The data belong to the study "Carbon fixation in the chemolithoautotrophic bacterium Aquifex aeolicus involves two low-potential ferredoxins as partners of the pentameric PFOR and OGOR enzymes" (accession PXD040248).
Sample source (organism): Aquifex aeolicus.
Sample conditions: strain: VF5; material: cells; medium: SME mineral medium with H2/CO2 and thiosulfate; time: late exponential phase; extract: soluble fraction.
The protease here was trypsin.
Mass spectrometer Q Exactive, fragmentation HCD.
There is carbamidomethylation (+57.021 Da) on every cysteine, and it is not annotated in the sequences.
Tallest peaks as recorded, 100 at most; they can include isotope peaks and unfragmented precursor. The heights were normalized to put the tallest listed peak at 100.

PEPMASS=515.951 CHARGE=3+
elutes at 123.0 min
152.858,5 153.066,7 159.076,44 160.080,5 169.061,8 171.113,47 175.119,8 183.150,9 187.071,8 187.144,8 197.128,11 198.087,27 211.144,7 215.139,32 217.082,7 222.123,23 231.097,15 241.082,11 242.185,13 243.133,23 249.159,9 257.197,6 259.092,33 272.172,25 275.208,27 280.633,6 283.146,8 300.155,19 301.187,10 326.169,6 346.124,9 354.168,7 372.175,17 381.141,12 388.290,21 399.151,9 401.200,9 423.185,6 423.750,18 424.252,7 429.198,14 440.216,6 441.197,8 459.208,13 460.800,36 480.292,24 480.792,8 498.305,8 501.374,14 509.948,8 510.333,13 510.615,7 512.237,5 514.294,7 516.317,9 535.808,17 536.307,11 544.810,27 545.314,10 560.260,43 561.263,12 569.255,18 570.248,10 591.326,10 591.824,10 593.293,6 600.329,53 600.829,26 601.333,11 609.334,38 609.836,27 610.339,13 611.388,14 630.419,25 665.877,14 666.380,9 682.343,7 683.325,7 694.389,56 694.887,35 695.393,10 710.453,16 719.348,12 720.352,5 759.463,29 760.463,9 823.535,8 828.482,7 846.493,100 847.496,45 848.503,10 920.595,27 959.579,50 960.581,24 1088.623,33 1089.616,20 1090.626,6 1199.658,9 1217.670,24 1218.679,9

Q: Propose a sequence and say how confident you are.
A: GTGLEELSEEILKK (prob. 0.99)

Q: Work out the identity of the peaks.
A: 159.08 = b2; 160.08 = b2+i; 171.11 = internal-GL; 198.09 = b3-18; 215.14 = internal-LE-28; 217.08 = internal-SE; 231.10 = internal-EE-28; 241.08 = internal-EE-18; 242.19 = internal-LK; 243.13 = internal-LE; 257.20 = y2-18; 259.09 = internal-EE; 275.21 = y2; 300.16 = internal-GLE; 346.12 = internal-SEE; 354.17 = internal-LEE-18; 372.18 = internal-LEE; 388.29 = y3; 401.20 = internal-TGLE; 423.75 = y7(2+); 424.25 = y7(2+)+i; 429.20 = internal-GLEE; 440.22 = b5-18; 459.21 = internal-EELS; 480.29 = y8(2+); 480.79 = y8(2+)+i; 501.37 = y4; 509.95 = prec-18(3+); 535.81 = y9-18(2+); 536.31 = y9-18(2+)+i; 544.81 = y9(2+); 545.31 = y9(2+)+i; 569.26 = b6-18; 600.33 = y10-18(2+); 600.83 = y10-18(2+)+i; 601.33 = y10-18(2+)+2i; 609.33 = y10(2+); 609.84 = y10(2+)+i; 610.34 = y10(2+)+2i; 630.42 = y5; 665.88 = y11(2+); 666.38 = y11(2+)+i; 682.34 = b7-18; 694.39 = y12(2+); 694.89 = y12(2+)+i; 695.39 = y12(2+)+2i; 759.46 = y6; 760.46 = y6+i; 828.48 = y7-18; 846.49 = y7; 847.50 = y7+i; 848.50 = y7+2i; 959.58 = y8; 960.58 = y8+i; 1088.62 = y9; 1199.66 = y10-18; 1217.67 = y10; 1218.68 = y10+i

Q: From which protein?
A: tRNA modification GTPase MnmE (mnmE, O67030), residues 355 to 368.

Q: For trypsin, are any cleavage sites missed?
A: 1 altogether: after K13.

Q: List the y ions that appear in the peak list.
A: y2, y3, y4, y5, y6, y7, y8, y9, y10, y11 and y12.